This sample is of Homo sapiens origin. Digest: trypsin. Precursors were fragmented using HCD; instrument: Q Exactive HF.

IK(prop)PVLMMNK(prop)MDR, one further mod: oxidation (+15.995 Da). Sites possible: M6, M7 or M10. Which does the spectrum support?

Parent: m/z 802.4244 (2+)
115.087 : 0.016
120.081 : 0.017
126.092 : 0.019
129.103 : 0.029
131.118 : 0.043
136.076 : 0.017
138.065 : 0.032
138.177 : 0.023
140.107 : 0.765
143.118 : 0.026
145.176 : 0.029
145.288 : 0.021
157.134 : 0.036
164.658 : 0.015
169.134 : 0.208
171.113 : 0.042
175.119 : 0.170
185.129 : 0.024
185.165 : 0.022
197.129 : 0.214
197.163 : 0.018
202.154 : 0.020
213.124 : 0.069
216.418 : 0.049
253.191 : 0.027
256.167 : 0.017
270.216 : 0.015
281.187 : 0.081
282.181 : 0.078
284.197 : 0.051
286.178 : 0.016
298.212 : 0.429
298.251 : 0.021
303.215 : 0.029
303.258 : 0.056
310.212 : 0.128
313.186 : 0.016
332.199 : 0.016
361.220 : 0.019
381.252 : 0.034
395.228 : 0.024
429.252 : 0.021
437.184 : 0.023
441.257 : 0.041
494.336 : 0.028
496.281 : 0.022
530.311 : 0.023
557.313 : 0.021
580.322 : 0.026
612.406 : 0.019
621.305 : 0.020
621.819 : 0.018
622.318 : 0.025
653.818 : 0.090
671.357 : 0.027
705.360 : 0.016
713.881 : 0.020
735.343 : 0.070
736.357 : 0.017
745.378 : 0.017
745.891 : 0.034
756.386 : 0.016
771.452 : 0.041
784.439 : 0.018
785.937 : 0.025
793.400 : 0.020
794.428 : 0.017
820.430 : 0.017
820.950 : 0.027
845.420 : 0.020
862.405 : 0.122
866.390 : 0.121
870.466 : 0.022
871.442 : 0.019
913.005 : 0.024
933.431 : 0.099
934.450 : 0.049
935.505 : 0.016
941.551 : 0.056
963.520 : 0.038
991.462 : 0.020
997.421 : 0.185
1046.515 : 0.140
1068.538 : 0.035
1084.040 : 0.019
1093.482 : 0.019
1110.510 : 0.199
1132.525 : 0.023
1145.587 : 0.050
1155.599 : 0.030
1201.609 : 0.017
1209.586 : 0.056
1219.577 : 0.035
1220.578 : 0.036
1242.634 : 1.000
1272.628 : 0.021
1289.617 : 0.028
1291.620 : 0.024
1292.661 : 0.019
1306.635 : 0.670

The location is M10: IK(prop)PVLMMNK(prop)M(ox)DR. With the modification on M10 there is a fit to y_3 at 437.184, y_4 at 621.305 and y_5 at 735.343; with it on M7 there is not. Putting the modification on M10 matches y_3 at 437.184, y_5 at 735.343 and y_6 at 866.390; putting it on M6 does not.

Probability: 0.90
Peaks accounted for:
175.12 → y_1
270.22 → a_2
281.19 → b_2-NH3
298.21 → b_2
310.21 → int(PVL)
361.22 → b_6-NH3^2+
381.25 → int(K(prop)PV)
437.18 → y_3
441.26 → int(PVLM)
494.34 → b_4
621.31 → y_4
621.82 → y_10-CH4SO^2+
622.32 → y_10-CH4SO^2+ iso1
653.82 → y_10^2+
713.88 → y_11-CH4SO^2+
735.34 → y_5
745.89 → y_11^2+
866.39 → y_6
933.43 → y_7-CH4SO
997.42 → y_7
1046.52 → y_8-CH4SO
1093.48 → y_8-NH3
1110.51 → y_8
1145.59 → y_9-CH4SO
1209.59 → y_9
1242.63 → y_10-CH4SO
1289.62 → y_10-NH3
1306.64 → y_10